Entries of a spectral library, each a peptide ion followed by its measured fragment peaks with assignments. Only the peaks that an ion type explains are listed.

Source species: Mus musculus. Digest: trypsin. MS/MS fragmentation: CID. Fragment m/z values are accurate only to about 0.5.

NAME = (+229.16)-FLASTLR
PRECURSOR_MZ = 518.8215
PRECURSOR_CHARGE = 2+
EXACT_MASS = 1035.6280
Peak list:
157.97|7.78 y1-NH3+
175.13|38.86 y1+
349.23|11.06 a1+
377.29|35.79 b1+
462.32|6.12 a2+
490.22|20.86 b2+
509.96|100.00 prec-H2O++
547.21|25.30 y5+
561.21|26.27 b3+
648.27|26.55 b4+
660.28|49.80 y6+
731.33|41.65 b5-H2O+
749.29|66.80 b5+
862.42|60.66 b6+
//
Estimated confidence: 0.98

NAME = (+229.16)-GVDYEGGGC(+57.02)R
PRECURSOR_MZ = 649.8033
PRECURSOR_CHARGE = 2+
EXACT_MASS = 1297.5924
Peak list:
287.23|5.08 b1+
358.30|4.66 a2+
375.02|4.20 y3-NH3+
386.19|6.16 b2+
501.22|100.00 b3+
506.14|47.52 y5+
506.99|3.31 y5+ M+1
635.20|5.16 y6+
640.95|26.75 prec-H2O++
664.19|5.85 b4+
765.31|7.19 a5+
793.41|46.85 b5+
798.25|91.67 y7+
799.39|11.23 y7+ M+1
850.36|9.70 b6+
913.21|14.64 y8+
1124.33|8.11 b9+
//
Estimated confidence: 0.99

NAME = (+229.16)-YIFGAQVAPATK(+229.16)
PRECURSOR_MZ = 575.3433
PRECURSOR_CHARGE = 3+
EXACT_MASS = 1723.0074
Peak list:
323.26|24.30 y4++
358.92|5.40 y5++
376.22|8.09 y1+
377.18|1.34 y1+ M+1
477.33|4.57 y2+
504.75|13.90 b7++
540.52|100.00 b8++
569.43|8.65 prec-H2O+++
624.36|5.04 b10++
627.27|2.76 y4-H2O+
628.26|1.12 y4-H2O+ M+1
645.37|35.13 y4+
646.37|11.95 y4+ M+1
674.74|6.11 b11++
716.37|3.71 y5+
1008.49|1.86 b7+
1079.42|8.14 b8+
1080.47|6.93 b8+ M+1
//
Estimated confidence: 0.99

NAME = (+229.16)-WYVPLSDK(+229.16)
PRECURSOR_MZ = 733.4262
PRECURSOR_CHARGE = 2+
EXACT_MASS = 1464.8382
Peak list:
359.17|2.99 y1-NH3+
376.22|38.92 y1+
377.08|3.90 y1+ M+1
388.22|3.87 a1+
416.20|15.60 b1+
491.20|3.23 y2+
551.17|3.67 a2+
578.17|8.00 y3+
579.25|37.92 b2+
650.22|12.07 a3+
660.09|9.99 b3-H2O+
678.19|82.28 b3+
679.14|7.35 b3+ M+1
691.25|3.29 y4+
724.23|14.10 prec-H2O++
788.31|100.00 y5+
789.31|8.31 y5+ M+1
887.40|14.17 y6+
975.50|6.04 b6+
1050.47|23.69 y7+
1090.48|44.21 b7+
//
Estimated confidence: 0.99